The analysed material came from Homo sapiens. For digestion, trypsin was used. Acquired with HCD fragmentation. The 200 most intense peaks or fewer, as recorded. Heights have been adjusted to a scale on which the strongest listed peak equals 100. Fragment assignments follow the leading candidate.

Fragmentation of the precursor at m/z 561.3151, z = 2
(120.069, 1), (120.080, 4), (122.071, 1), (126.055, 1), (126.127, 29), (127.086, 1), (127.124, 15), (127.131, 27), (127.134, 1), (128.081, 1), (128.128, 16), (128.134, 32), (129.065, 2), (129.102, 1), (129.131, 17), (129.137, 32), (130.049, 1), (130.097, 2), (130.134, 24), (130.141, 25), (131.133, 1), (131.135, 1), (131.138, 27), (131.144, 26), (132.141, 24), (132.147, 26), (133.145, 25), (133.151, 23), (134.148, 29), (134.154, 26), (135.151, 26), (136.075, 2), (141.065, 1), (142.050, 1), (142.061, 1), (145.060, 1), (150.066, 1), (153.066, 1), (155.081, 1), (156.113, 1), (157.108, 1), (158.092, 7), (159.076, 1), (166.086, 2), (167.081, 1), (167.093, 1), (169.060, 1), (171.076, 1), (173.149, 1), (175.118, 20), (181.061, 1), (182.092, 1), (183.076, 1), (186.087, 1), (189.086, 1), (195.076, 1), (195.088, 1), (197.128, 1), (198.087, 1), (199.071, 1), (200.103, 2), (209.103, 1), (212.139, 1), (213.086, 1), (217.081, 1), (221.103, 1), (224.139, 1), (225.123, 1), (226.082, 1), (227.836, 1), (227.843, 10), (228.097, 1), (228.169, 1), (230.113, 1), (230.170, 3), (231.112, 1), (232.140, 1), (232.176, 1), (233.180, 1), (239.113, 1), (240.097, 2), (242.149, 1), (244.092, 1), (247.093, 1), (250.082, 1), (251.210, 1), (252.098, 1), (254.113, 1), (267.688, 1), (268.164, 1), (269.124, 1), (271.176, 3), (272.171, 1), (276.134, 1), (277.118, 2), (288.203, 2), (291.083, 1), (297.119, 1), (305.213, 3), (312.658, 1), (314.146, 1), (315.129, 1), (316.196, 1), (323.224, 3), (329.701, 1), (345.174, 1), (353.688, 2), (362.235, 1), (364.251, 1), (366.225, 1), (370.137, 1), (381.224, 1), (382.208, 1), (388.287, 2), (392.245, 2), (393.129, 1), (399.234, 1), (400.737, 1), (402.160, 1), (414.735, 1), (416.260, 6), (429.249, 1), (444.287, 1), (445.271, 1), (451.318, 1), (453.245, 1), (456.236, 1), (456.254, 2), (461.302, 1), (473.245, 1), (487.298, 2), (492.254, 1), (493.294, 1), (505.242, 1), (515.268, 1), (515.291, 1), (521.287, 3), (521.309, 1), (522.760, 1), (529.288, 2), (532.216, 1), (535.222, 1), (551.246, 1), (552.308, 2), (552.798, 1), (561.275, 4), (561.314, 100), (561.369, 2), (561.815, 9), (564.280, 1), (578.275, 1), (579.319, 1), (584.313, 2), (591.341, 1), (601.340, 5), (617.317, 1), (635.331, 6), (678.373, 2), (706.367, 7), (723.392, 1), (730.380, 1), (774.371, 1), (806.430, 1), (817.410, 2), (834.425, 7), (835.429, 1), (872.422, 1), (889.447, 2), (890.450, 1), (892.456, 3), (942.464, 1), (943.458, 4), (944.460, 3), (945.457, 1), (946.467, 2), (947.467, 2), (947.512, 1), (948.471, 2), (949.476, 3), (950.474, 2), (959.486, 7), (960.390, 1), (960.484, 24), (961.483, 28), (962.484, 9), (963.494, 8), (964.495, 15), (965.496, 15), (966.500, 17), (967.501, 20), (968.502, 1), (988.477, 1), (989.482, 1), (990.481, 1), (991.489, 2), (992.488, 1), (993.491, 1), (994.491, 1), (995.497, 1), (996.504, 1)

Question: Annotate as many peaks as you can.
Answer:
175.118,y1
288.203,y2
416.260,y3
487.298,y4
601.340,y5
730.380,y6
392.245,b1
521.287,b2
635.331,b3
706.367,b4
834.425,b5
947.512,b6
157.108,y1-H2O
158.092,y1-NH3
271.176,y2-NH3
399.234,y3-NH3
584.313,y5-NH3
617.317,b3-H2O
364.251,a1
493.294,a2
678.373,a4
806.430,a5
552.308,parent-H2O^2
552.798,parent-NH3^2
561.314,parent^2
297.119,internal-ENA-H2O
314.146,internal-NAQ
315.129,internal-ENA
305.213,intact tag
126.127,reporter
127.124,reporter
127.131,reporter
127.134,reporter
128.128,reporter
128.134,reporter
129.131,reporter
129.137,reporter
130.134,reporter
130.141,reporter
131.133,reporter
131.135,reporter
131.138,reporter
131.144,reporter
132.141,reporter
132.147,reporter
133.145,reporter
133.151,reporter
134.148,reporter
134.154,reporter
135.151,reporter
561.815,parent^2+i
835.429,b5+i

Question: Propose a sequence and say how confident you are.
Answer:
* [+304.2071]-SENAQLR: 0.99

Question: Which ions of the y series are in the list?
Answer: y1, y2, y3, y4, y5 and y6.